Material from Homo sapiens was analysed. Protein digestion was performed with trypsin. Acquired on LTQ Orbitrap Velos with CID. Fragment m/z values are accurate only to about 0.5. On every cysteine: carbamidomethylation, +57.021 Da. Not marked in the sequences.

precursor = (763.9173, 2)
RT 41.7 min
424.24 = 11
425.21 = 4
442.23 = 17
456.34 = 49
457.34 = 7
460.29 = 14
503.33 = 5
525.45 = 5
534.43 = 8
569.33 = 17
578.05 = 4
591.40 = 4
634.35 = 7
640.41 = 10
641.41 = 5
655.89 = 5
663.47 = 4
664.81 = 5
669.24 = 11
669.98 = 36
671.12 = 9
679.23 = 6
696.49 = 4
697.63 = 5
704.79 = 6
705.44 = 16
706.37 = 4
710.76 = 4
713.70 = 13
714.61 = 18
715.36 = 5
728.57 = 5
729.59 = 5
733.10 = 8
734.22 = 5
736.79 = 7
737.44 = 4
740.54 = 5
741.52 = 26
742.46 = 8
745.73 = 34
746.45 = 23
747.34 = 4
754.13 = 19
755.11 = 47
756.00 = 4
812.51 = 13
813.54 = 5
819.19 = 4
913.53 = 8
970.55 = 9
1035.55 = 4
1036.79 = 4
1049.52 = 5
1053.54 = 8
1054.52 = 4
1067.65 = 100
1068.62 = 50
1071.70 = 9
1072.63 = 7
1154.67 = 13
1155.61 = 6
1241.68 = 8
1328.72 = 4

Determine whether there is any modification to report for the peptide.
No.

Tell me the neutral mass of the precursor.
Take the m/z, subtract 1.00728, multiply what remains by 2, and you get 1525.820 Da.

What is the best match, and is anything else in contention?
TPSSSPGTATALPALR
Conf.: 99%

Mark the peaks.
[(442.23, "b(5)-H2O"), (456.34, "y(4)"), (460.29, "b(5)"), (534.43, "y(11)++"), (569.33, "y(5)"), (578.05, "y(12)++"), (640.41, "y(6)"), (641.41, "y(6) iso1"), (713.70, "y(15)++"), (715.36, "b(8)"), (741.52, "y(7)"), (742.46, "y(7) iso1"), (755.11, "prec-H2O++"), (812.51, "y(8)"), (813.54, "y(8) iso1"), (913.53, "y(9)"), (970.55, "y(10)"), (1053.54, "b(12)-H2O"), (1054.52, "b(12)-H2O iso1"), (1067.65, "y(11)"), (1068.62, "y(11) iso1"), (1071.70, "b(12)"), (1072.63, "b(12) iso1"), (1154.67, "y(12)"), (1155.61, "y(12) iso1"), (1241.68, "y(13)"), (1328.72, "y(14)")]